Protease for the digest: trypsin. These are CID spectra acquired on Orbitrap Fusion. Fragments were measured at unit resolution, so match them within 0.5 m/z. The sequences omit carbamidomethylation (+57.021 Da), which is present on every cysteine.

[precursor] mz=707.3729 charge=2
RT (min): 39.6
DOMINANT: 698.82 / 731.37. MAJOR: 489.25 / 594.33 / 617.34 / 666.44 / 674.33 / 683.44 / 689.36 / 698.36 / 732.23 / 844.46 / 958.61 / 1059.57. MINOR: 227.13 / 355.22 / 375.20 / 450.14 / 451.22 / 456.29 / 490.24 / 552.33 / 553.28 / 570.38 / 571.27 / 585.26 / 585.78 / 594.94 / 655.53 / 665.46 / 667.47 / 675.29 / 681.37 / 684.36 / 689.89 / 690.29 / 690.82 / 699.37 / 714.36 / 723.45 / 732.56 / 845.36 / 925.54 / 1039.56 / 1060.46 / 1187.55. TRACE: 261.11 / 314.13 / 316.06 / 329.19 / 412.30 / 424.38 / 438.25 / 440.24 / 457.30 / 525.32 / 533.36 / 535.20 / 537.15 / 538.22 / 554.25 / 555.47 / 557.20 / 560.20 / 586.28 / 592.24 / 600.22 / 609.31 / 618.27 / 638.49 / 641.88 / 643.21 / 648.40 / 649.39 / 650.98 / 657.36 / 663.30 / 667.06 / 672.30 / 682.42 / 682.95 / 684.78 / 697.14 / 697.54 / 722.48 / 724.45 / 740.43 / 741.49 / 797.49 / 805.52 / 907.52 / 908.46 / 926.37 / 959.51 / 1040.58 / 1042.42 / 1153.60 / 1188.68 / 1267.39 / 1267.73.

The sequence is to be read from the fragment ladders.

In neutral form, the 2+ precursor at m/z 707.3729 has a mass of 1412.731 Da.

y series read C-terminus first; origin at water plus a proton (19.018):
y2 261.11: +242.09 = a gap consistent with E + L/I, or K/Q + N
y3 375.20: +114.09 = N
y4 489.25: +114.05 = N
y 617.34: +128.09 = a gap consistent with K/Q, or A + G
y 674.33: +56.99 = G
y 731.37: +57.04 = G
y 844.46: +113.09 = L/I
y 958.61: +114.15 = N
y 1059.57: +100.96 = T
y 1187.55: +127.98 = K/Q
From the last y ion to the intact peptide (MH+): 226.19 = a gap consistent with E + P, or L/I + L/I

b ions in order from the N-terminus, measured from a proton (1.007):
b2 227.13: +226.12 = a gap consistent with E + P, or L/I + L/I
b3 355.22: +128.09 = K/Q
b4 456.29: +101.07 = T
b5 570.38: +114.09 = N
b6 683.44: +113.06 = L/I
b7 740.43: +56.99 = G
b8 797.49: +57.06 = G
b 925.54: +128.05 = a gap consistent with K/Q, or A + G
b 1039.56: +114.02 = N
b 1153.60: +114.04 = N
b 1267.73: +114.13 = N
Remainder from the last b ion to MH+ minus water: 128.00 = K/Q

Putting the steps together: [226.12](K/Q)TNLGG[128.05]NNN(K/Q). This is not a full sequence. Read L as L or I.

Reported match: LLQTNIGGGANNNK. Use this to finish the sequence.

- LL: calculated 226.168, observed 226.12
- GA: calculated 128.059, observed 128.05
Its calculated mass is 1412.737 Da, and the precursor gives 1412.731.

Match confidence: 0.99
Annotation: b2 (227.13); y2 (261.11); b3 (355.22); y3 (375.20); b4-H2O (438.25); b4 (456.29); y4 (489.25); y4 isotope (490.24); b5-H2O (552.33); b5 (570.38); b5 isotope (571.27); y12++ (594.33); y6 (617.34); y6 isotope (618.27); a6 (655.53); y7-NH3 (657.36); b6-H2O (665.46); b6-NH3 (666.44); y7 (674.33); y7 isotope (675.29); b6 (683.44); b6 isotope (684.36); parent-H2O++ (698.82); y8-NH3 (714.36); b7-H2O (722.48); b7-NH3 (723.45); b7-NH3 isotope (724.45); y8 (731.37); y8 isotope (732.23); b7 (740.43); b7 isotope (741.49); b8 (797.49); y9 (844.46); y9 isotope (845.36); b10-H2O (907.52); b10-NH3 (908.46); b10 (925.54); b10 isotope (926.37); y10 (958.61); y10 isotope (959.51); b11 (1039.56); b11 isotope (1040.58); y11 (1059.57); y11 isotope (1060.46); b12 (1153.60); y12 (1187.55); y12 isotope (1188.68); b13 (1267.73)